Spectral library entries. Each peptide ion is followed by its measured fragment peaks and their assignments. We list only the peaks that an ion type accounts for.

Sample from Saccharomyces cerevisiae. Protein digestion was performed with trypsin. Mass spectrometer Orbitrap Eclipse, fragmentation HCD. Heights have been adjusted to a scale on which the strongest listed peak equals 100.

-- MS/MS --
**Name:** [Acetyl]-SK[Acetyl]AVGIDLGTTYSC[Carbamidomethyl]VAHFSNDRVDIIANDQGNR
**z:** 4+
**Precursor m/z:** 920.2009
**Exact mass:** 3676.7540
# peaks
282.146=100 <b2-H2O>
286.141=21 <GID internal>
300.157=30 <b2>
371.193=80 <b3>
470.262=19 <b4>
474.243=26 <y4>
527.284=17 <b5>
685.862=9 <y12 2+>
843.914=13 <y15 2+>
937.438=15 <y25 3+>
937.772=32 <y25 3+ iso1>
975.131=10 <y26 3+>
985.977=21 <y17 2+>
1000.519=14 <y9>
1013.474=16 <y27 3+>
1021.495=25 <y18 2+>
1070.176=23 <y29 3+>
1151.046=13 <y20 2+>
1194.560=29 <y21 2+>
1276.095=29 <y22 2+>
1326.617=20 <y23 2+>
1377.141=14 <y24 2+>
1405.657=33 <y25 2+>
Posterior probability: 99%

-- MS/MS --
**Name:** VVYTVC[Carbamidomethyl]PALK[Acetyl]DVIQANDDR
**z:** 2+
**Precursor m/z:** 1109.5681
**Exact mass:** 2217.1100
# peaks
171.150=18 <a2>
175.119=16 <y1>
199.145=22 <b2>
214.156=12 <IQ-CO internal>
242.151=19 <IQ internal>
247.109=11 <YT-H2O internal>
265.119=13 <YT internal>
282.182=9 <PAL internal>
290.147=19 <y2>
329.129=13 <C[Carbamidomethyl]PA internal>
346.177=25 <VYT-H2O internal>
355.236=17 <ALK[Acetyl] internal>
362.208=10 <b3>
364.188=9 <VYT internal>
442.214=9 <C[Carbamidomethyl]PAL internal>
445.246=36 <b4-H2O>
463.257=16 <b4>
544.315=11 <b5-H2O>
567.315=8 <PALK[Acetyl]D internal>
590.255=15 <y5>
718.315=16 <y6>
831.399=19 <y7>
930.464=23 <y8>
1045.493=27 <y9>
1215.600=26 <y10>
1328.686=13 <y11>
1399.721=9 <y12>
1496.777=100 <y13>
1639.780=8 <y14-NH3>
1656.806=53 <y14>
1755.876=11 <y15>
Posterior probability: 99%

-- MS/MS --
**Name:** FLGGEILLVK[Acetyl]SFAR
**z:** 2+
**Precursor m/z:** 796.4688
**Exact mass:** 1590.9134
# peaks
175.120=13 <y1>
215.140=31 <EI-CO internal>
233.166=57 <a2>
243.135=22 <EI internal>
244.093=12 <GGE internal>
261.160=18 <b2>
357.178=21 <LGGE internal>
476.252=14 <a5>
480.257=17 <y4>
504.247=19 <b5>
617.329=12 <b6>
650.363=42 <y5>
749.431=56 <y6>
862.516=74 <y7>
975.599=100 <y8>
1088.683=50 <y9>
1217.724=15 <y10>
1274.747=15 <y11>
1331.770=95 <y12>
Posterior probability: 99%

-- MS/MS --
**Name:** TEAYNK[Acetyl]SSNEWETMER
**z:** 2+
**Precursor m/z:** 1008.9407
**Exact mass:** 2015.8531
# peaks
175.119=16 <y1>
203.103=11 <a2>
231.098=33 <b2>
284.125=5 <b3-H2O>
285.157=10 <NK[Acetyl] internal>
302.136=39 <b3>
304.163=8 <y2>
435.203=10 <y3>
448.219=6 <YNK[Acetyl] internal>
519.258=6 <AYNK[Acetyl] internal>
536.250=24 <y4>
562.216=7 <b5-NH3>
665.294=18 <y5>
732.318=7 <b6-NH3>
851.371=32 <y6>
980.415=14 <y7>
1077.426=5 <y8-NH3>
1094.459=22 <y8>
1163.483=5 <y9-H2O>
1181.488=52 <y9>
1250.515=5 <y10-H2O>
1251.521=7 <y10-H2O iso1>
1268.523=100 <y10>
1420.612=6 <y11-H2O>
1438.630=39 <y11>
1552.673=38 <y12>
1786.772=9 <y14>
Posterior probability: 99%